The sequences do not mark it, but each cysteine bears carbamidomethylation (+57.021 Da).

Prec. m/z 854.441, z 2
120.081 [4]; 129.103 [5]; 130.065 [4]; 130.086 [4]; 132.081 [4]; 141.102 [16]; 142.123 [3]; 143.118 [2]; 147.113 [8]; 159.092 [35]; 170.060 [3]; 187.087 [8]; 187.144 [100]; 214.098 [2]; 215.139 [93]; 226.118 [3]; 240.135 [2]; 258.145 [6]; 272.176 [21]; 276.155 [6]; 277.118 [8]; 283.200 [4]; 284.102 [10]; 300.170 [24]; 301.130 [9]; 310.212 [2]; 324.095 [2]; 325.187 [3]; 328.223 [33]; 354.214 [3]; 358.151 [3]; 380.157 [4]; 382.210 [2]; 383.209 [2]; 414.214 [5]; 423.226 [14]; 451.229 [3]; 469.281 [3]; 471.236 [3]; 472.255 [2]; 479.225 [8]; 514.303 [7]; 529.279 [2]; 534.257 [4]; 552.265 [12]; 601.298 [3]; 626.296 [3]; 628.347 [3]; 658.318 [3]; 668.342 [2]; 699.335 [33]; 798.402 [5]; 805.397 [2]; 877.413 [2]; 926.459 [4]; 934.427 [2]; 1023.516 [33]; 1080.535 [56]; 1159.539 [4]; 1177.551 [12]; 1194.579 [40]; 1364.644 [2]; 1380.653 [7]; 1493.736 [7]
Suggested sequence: TILWNGPAGVFEFEK, probability 99%
Modified residues: none; Chemical formula: C82H118N18O22; Explained intensity: 85%; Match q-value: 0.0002
Ions assigned: 120.081 = Imm-F | 129.103 = y1-H2O | 130.086 = y1-NH3 | 147.113 = y1 | 159.092 = Imm-W | 187.144 = a2 | 215.139 = b2 | 226.118 = internal GPA | 258.145 = y2-H2O | 272.176 = internal LW-CO | 276.155 = y2 | 277.118 = internal FE | 300.170 = internal LW | 301.130 = internal WN | 310.212 = b3-H2O | 325.187 = internal PAGV | 328.223 = b3 | 358.151 = internal WNG | 414.214 = internal LWN | 423.226 = y3 | 471.236 = internal LWNG | 472.255 = internal PAGVF | 514.303 = b4 | 534.257 = y4-H2O | 552.265 = y4 | 601.298 = internal PAGVFE | 628.347 = b5 | 668.342 = b6-NH3 | 699.335 = y5 | 798.402 = y6 | 926.459 = y8 | 1023.516 = y9 | 1080.535 = y10 | 1177.551 = y11-NH3 | 1194.579 = y11 | 1380.653 = y12 | 1493.736 = y13

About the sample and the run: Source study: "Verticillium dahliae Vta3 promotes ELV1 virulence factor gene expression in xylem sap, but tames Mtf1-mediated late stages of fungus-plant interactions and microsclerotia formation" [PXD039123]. The analysed material came from Verticillium dahliae JR2. Digest: trypsin. The mass spectrometer used for acquisition was Q Exactive HF. The peak lists were processed by MaxQuant, which moves fragments of known charge to their 1+ m/z.